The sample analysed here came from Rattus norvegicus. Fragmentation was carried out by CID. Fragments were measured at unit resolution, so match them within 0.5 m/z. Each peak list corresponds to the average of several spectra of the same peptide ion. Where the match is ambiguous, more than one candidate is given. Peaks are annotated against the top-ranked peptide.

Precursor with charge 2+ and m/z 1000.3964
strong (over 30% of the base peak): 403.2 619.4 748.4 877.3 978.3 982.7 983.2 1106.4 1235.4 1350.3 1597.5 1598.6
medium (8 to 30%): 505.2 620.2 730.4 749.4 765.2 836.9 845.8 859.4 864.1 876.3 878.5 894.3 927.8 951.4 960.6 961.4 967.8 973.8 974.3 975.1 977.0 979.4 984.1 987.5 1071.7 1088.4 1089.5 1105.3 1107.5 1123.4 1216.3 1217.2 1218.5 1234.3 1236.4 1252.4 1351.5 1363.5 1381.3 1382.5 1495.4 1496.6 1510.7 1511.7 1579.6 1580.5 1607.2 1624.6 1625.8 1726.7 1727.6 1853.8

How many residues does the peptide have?
Length: 16 residues.

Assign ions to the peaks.
- y4+, 505.2
- y5+ +N, 619.4
- y6+ +E, 748.4
- y7+ +E, 877.3
- y8+ +T, 978.3
- y9+ +Q, 1106.4
- y10+ +E, 1235.4
- y11+ +D, 1350.3
- y12+ +C(+57.02), 1510.7
- y13+ +S, 1597.5
- y14+ +E, 1726.7
- y14++, 864.1
- b3+ +C(+57.02)LE, 403.2
- b6+ +SC(+57.02)D, 765.2
- b7+ +E, 894.3
- b9+ +QT, 1123.4
- b10+ +E, 1252.4
- b11+ +E, 1381.3
- b12+ +N, 1495.4
- b13+ +E, 1624.6
- b15+ +QT, 1853.8
- y7-H2O+, 859.4
- y9-H2O+, 1088.4
- y9-NH3+, 1089.5
- y10-NH3+, 1218.5
- y13-H2O+, 1579.6
- y13-NH3+, 1580.5
- b7-H2O+, 876.3
- b9-H2O+, 1105.3
- b10-H2O+, 1234.3
- b11-H2O+, 1363.5
- y6+ isotope, 749.4
- y8+ isotope, 979.4
- y9+ isotope, 1107.5
- y10+ isotope, 1236.4
- y11+ isotope, 1351.5
- b11+ isotope, 1382.5
- b12+ isotope, 1496.6
- y12+ isotope, 1511.7
- y13+ isotope, 1598.6
- y14+ isotope, 1727.6

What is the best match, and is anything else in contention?
C(+57.02)LESC(+57.02)DEQTEENEQTK
Confidence: firm